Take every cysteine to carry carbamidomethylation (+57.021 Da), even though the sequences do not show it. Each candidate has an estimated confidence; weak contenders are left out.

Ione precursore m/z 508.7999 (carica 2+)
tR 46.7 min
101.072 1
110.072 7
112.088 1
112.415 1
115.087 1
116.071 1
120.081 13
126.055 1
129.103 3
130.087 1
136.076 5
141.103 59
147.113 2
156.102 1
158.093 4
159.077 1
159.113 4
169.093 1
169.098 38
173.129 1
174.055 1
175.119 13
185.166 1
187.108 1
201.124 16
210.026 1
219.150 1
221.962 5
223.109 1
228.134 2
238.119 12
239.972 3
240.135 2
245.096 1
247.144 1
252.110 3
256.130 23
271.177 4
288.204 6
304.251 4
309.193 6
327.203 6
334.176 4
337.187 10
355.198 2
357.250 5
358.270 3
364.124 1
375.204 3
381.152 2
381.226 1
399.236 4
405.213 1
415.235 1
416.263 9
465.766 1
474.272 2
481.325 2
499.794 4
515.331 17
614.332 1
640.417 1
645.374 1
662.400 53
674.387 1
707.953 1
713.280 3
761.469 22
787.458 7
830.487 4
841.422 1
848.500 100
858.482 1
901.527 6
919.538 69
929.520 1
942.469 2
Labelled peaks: 101.072 -> imm. Q, 112.088 -> imm. R-17, 120.081 -> imm. F, 141.103 -> a2, 158.093 -> y1-17, 159.077 -> AS internal, 159.113 -> SV-28 internal, 169.098 -> b2, 175.119 -> y1, 187.108 -> SV internal, 219.150 -> VF-28 internal, 228.134 -> a3, 238.119 -> b3-18, 247.144 -> VF internal, 256.130 -> b3, 271.177 -> y2-17, 288.204 -> y2, 327.203 -> a4, 334.176 -> SVF internal, 337.187 -> b4-18, 355.198 -> b4, 375.204 -> FVQ internal, 399.236 -> y3-17, 405.213 -> ASVF internal, 416.263 -> y3, 474.272 -> VFVQ internal, 499.794 -> prec-18^2, 515.331 -> y4, 645.374 -> y5-17, 662.400 -> y5, 761.469 -> y6, 830.487 -> y7-18, 848.500 -> y7, 901.527 -> y8-18, 919.538 -> y8
Interpretation: PASVFVQLR
Certainty: confident
Modified residues: none
Theoretical neutral mass: 1015.5815 Da
Precursor mass error: +3.7 ppm
Intensity explained: 82%
Source protein: Nuclear factor NF-kappa-B p105 subunit (NFKB1, P19838)
Protein positions: 326-334
Order not fixed by the main ion series: none

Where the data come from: Source species: Homo sapiens. Conditions of this sample: strain: HEK293; material: cells; fraction: 11. Proteins were subjected to digestion with trypsin. Precursor fragmentation: HCD.